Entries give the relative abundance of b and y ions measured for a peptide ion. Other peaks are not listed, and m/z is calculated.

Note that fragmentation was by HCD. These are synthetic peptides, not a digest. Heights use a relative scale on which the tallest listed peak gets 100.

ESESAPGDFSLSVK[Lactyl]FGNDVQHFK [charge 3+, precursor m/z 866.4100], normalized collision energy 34
x 147.113; i 7; label y1 / x 217.082; i 41; label b2 / x 294.181; i 19; label y2 / x 329.687; i 2; label y5++ / x 346.124; i 6; label b3 / x 431.240; i 40; label y3
x 433.157; i 3; label b4 / x 546.267; i 2; label y9++ / x 559.299; i 19; label y4 / x 646.325; i 7; label y10++ / x 658.367; i 27; label y5 / x 695.859; i 3; label y11++
x 739.375; i 4; label y12++ / x 773.394; i 15; label y6 / x 839.433; i 8; label y14++ / x 887.437; i 19; label y7 / x 912.968; i 4; label y15++ / x 944.458; i 82; label y8
x 970.481; i 7; label y16++ / x 998.992; i 3; label y17++ / x 1047.518; i 70; label y18++ / x 1083.037; i 8; label y19++ / x 1091.527; i 100; label y9 / x 1291.643; i 98; label y10
x 1390.711; i 36; label y11 / x 1477.743; i 66; label y12 / x 1590.828; i 17; label y13 / x 1677.859; i 16; label y14

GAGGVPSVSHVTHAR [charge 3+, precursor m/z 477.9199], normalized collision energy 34
x 129.066; i 23; label b2 / x 175.119; i 23; label y1 / x 186.087; i 7; label b3 / x 243.109; i 22; label b4 / x 246.156; i 5; label y2 / x 342.177; i 7; label b5
x 360.699; i 12; label y6++ / x 383.215; i 8; label y3 / x 404.215; i 14; label y7++ / x 439.230; i 6; label b6 / x 453.749; i 11; label y8++ / x 484.263; i 27; label y4
x 497.265; i 19; label y9++ / x 545.791; i 100; label y10++ / x 583.331; i 26; label y5 / x 595.325; i 4; label y11++ / x 720.390; i 26; label y6 / x 807.422; i 45; label y7
x 906.490; i 9; label y8 / x 993.522; i 19; label y9 / x 1090.575; i 21; label y10

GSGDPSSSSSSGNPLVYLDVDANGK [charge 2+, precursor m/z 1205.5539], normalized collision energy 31
x 147.113; i 9; label y1 / x 202.082; i 7; label b3 / x 204.134; i 13; label y2 / x 317.109; i 26; label b4 / x 318.177; i 14; label y3 / x 389.214; i 20; label y4
x 414.162; i 2; label b5 / x 501.194; i 28; label b6 / x 504.241; i 52; label y5 / x 588.226; i 26; label b7 / x 603.310; i 15; label y6 / x 652.348; i 5; label y12++
x 675.258; i 12; label b8 / x 718.337; i 35; label y7 / x 762.290; i 11; label b9 / x 831.421; i 53; label y8 / x 849.322; i 9; label b10 / x 868.429; i 5; label y17++
x 936.354; i 4; label b11 / x 955.461; i 2; label y19++ / x 993.376; i 4; label b12 / x 994.484; i 100; label y9 / x 1093.552; i 32; label y10 / x 1105.016; i 5; label y22++
x 1107.418; i 25; label b13 / x 1204.471; i 2; label b14 / x 1303.689; i 38; label y12 / x 1317.555; i 2; label b15 / x 1416.624; i 20; label b16 / x 1417.732; i 2; label y13
x 1474.754; i 23; label y14 / x 1561.786; i 4; label y15 / x 1692.771; i 4; label b18 / x 1735.850; i 5; label y17

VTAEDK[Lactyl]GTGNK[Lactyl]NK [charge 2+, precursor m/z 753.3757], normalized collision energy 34
x 147.113; i 9; label y1 / x 201.123; i 22; label b2 / x 261.156; i 17; label y2 / x 272.160; i 4; label b3 / x 401.203; i 7; label b4 / x 461.272; i 16; label y3
x 495.764; i 3; label y8++ / x 516.230; i 7; label b5 / x 553.278; i 3; label y9++ / x 575.315; i 8; label y4 / x 617.799; i 2; label y10++ / x 632.336; i 31; label y5
x 653.318; i 3; label y11++ / x 680.323; i 1; label b12++ / x 716.346; i 6; label b6 / x 733.384; i 23; label y6 / x 773.368; i 11; label b7 / x 790.405; i 100; label y7
x 990.521; i 34; label y8 / x 1045.480; i 3; label b10 / x 1105.548; i 47; label y9 / x 1234.591; i 25; label y10 / x 1245.596; i 1; label b11 / x 1305.628; i 28; label y11
x 1406.676; i 5; label y12

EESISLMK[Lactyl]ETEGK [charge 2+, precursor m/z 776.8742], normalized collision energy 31
x 147.113; i 25; label y1 / x 204.134; i 33; label y2 / x 259.092; i 32; label b2 / x 333.177; i 19; label y3 / x 346.124; i 25; label b3 / x 434.225; i 29; label y4
x 459.209; i 8; label b4 / x 504.258; i 6; label y8++ / x 546.241; i 1; label b5 / x 563.267; i 32; label y5 / x 604.316; i 6; label y10++ / x 647.832; i 1; label y11++
x 763.383; i 44; label y6 / x 790.365; i 4; label b7 / x 894.424; i 69; label y7 / x 990.481; i 1; label b8 / x 1007.508; i 35; label y8 / x 1094.540; i 100; label y9
x 1119.524; i 2; label b9 / x 1207.624; i 9; label y10 / x 1294.656; i 30; label y11

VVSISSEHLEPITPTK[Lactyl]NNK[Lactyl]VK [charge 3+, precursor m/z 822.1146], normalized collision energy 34
x 147.113; i 32; label y1 / x 199.144; i 36; label b2 / x 246.181; i 10; label y2 / x 286.176; i 15; label b3 / x 446.297; i 7; label y3 / x 536.803; i 55; label y8++
x 560.340; i 16; label y4 / x 587.327; i 16; label y9++ / x 674.383; i 21; label y5 / x 839.426; i 13; label b8 / x 874.499; i 17; label y6 / x 952.510; i 10; label b9
x 975.547; i 19; label y7 / x 1033.542; i 9; label y17++ / x 1072.600; i 100; label y8 / x 1081.552; i 66; label b10 / x 1133.600; i 9; label y19++ / x 1173.647; i 36; label y9
x 1178.605; i 10; label b11 / x 1291.689; i 13; label b12 / x 1383.784; i 38; label y11 / x 1512.827; i 17; label y12

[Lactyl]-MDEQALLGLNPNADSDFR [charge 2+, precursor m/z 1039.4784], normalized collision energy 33
x 175.119; i 12; label y1 / x 322.187; i 42; label y2 / x 524.246; i 18; label y4 / x 639.273; i 5; label y5 / x 921.406; i 71; label y8 / x 1035.449; i 45; label y9
x 1148.533; i 17; label y10 / x 1205.555; i 100; label y11 / x 1318.639; i 48; label y12 / x 1431.723; i 22; label y13 / x 1502.760; i 14; label y14

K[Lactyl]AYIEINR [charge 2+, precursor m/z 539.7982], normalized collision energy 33
x 175.119; i 13; label y1 / x 266.148; i 1; label y4++ / x 272.160; i 22; label b2 / x 289.162; i 7; label y2 / x 402.246; i 14; label y3 / x 404.222; i 1; label y6++
x 435.224; i 16; label b3 / x 531.289; i 1; label y4 / x 644.373; i 29; label y5 / x 677.350; i 1; label b5 / x 807.436; i 100; label y6 / x 878.473; i 49; label y7

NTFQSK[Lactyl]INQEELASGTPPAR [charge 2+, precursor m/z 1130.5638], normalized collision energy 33
x 175.119; i 14; label y1 / x 216.098; i 28; label b2 / x 343.209; i 7; label y3 / x 363.166; i 15; label b3 / x 440.262; i 100; label y4 / x 491.225; i 8; label b4
x 541.309; i 8; label y5 / x 578.257; i 8; label b5 / x 598.331; i 16; label y6 / x 685.363; i 34; label y7 / x 756.400; i 25; label y8 / x 778.373; i 5; label b6
x 869.484; i 20; label y9 / x 891.457; i 5; label b7 / x 998.527; i 18; label y10 / x 1127.569; i 22; label y11 / x 1255.628; i 17; label y12 / x 1369.671; i 78; label y13
x 1482.755; i 42; label y14 / x 1682.871; i 12; label y15 / x 1769.903; i 22; label y16 / x 1897.961; i 3; label y17

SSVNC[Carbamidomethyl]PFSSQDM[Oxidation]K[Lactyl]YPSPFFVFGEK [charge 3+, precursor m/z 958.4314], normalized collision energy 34
x 147.113; i 14; label y1 / x 175.071; i 6; label b2 / x 274.140; i 5; label b3 / x 276.155; i 4; label y2 / x 333.177; i 10; label y3 / x 388.183; i 10; label b4
x 480.245; i 28; label y4 / x 485.755; i 8; label y8++ / x 529.271; i 5; label y9++ / x 579.314; i 15; label y5 / x 726.382; i 20; label y6 / x 970.503; i 46; label y8
x 1057.535; i 18; label y9 / x 1154.588; i 100; label y10 / x 1317.651; i 11; label y11

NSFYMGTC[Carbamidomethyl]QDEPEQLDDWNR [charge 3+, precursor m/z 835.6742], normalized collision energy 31
x 175.119; i 45; label y1 / x 202.082; i 33; label b2 / x 349.151; i 89; label b3 / x 353.151; i 4; label y5++ / x 475.241; i 54; label y3 / x 512.214; i 40; label b4
x 538.244; i 10; label y8++ / x 586.770; i 69; label y9++ / x 590.268; i 48; label y4 / x 643.254; i 5; label b5 / x 700.276; i 4; label b6 / x 705.295; i 75; label y5
x 708.805; i 2; label y11++ / x 818.379; i 76; label y6 / x 931.884; i 2; label y15++ / x 946.438; i 44; label y7 / x 961.354; i 5; label b8 / x 1075.480; i 23; label y8
x 1089.413; i 2; label b9 / x 1152.470; i 3; label y18++ / x 1172.533; i 100; label y9 / x 1204.440; i 2; label b10 / x 1301.576; i 12; label y10 / x 1333.482; i 5; label b11
x 1416.603; i 11; label y11 / x 1430.535; i 2; label b12 / x 1544.661; i 3; label y12 / x 1559.578; i 1; label b13 / x 1704.692; i 1; label y13

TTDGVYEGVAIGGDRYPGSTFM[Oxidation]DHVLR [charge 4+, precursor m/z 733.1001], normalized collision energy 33
x 175.119; i 14; label y1 / x 203.103; i 29; label b2 / x 262.669; i 2; label y4++ / x 288.203; i 7; label y2 / x 318.130; i 8; label b3 / x 320.182; i 1; label y5++
x 375.151; i 22; label b4 / x 387.271; i 3; label y3 / x 393.700; i 2; label y6++ / x 467.234; i 4; label y7++ / x 474.219; i 8; label b5 / x 517.758; i 3; label y8++
x 524.330; i 57; label y4 / x 608.621; i 3; label y16+++ / x 637.283; i 1; label b6 / x 638.311; i 6; label y11++ / x 639.357; i 8; label y5 / x 646.316; i 5; label y17+++
x 669.995; i 9; label y18+++ / x 703.018; i 2; label y19+++ / x 722.025; i 2; label y20+++ / x 746.357; i 1; label b15++ / x 765.039; i 2; label y21+++ / x 766.325; i 1; label b7
x 786.393; i 6; label y6 / x 797.893; i 14; label y13++ / x 819.394; i 2; label y22+++ / x 823.347; i 2; label b8 / x 852.416; i 7; label y23+++ / x 855.407; i 2; label y14++
x 871.424; i 4; label y24+++ / x 876.415; i 1; label b17++ / x 883.918; i 14; label y15++ / x 904.926; i 3; label b18++ / x 912.428; i 100; label y16++ / x 933.461; i 5; label y7
x 968.970; i 41; label y17++ / x 1004.489; i 77; label y18++ / x 1034.509; i 2; label y8 / x 1054.023; i 8; label y19++ / x 1082.534; i 42; label y20++ / x 1106.536; i 7; label b11
x 1121.541; i 2; label y9 / x 1147.055; i 18; label y21++ / x 1178.562; i 4; label y10 / x 1228.587; i 12; label y22++ / x 1275.615; i 6; label y11 / x 1438.678; i 2; label y12

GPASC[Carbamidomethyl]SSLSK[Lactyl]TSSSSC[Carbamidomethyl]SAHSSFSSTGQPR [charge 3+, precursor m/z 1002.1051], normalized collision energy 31
x 155.081; i 41; label b2 / x 175.119; i 3; label y1 / x 226.119; i 35; label b3 / x 272.172; i 25; label y2 / x 313.151; i 37; label b4 / x 400.230; i 2; label y3
x 457.252; i 7; label y4 / x 558.299; i 5; label y5 / x 560.213; i 6; label b6 / x 595.781; i 13; label y11++ / x 631.300; i 4; label y12++ / x 674.816; i 6; label y13++
x 732.363; i 19; label y7 / x 754.831; i 3; label y14++ / x 879.432; i 16; label y8 / x 966.464; i 23; label y9 / x 976.410; i 2; label b19++ / x 1019.926; i 3; label b20++
x 1053.496; i 38; label y10 / x 1122.993; i 1; label y21++ / x 1136.976; i 40; label b22++ / x 1180.492; i 100; label b23++ / x 1190.555; i 31; label y11 / x 1261.592; i 2; label y12
x 1346.582; i 1; label y25++ / x 1348.624; i 5; label y13 / x 1425.617; i 2; label y27++ / x 1474.143; i 4; label y28++ / x 1508.655; i 1; label y14

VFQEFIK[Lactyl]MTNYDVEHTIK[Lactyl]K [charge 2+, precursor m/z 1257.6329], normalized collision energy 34
x 147.113; i 23; label y1 / x 247.144; i 64; label b2 / x 347.229; i 97; label y2 / x 375.203; i 85; label b3 / x 460.313; i 38; label y3 / x 504.245; i 88; label b4
x 561.361; i 35; label y4 / x 651.314; i 61; label b5 / x 698.420; i 100; label y5 / x 764.398; i 26; label b6 / x 827.462; i 48; label y6 / x 926.531; i 44; label y7
x 964.514; i 24; label b7 / x 1041.557; i 28; label y8 / x 1204.621; i 42; label y9 / x 1318.664; i 35; label y10 / x 1419.711; i 75; label y11 / x 1550.752; i 77; label y12
x 1750.868; i 79; label y13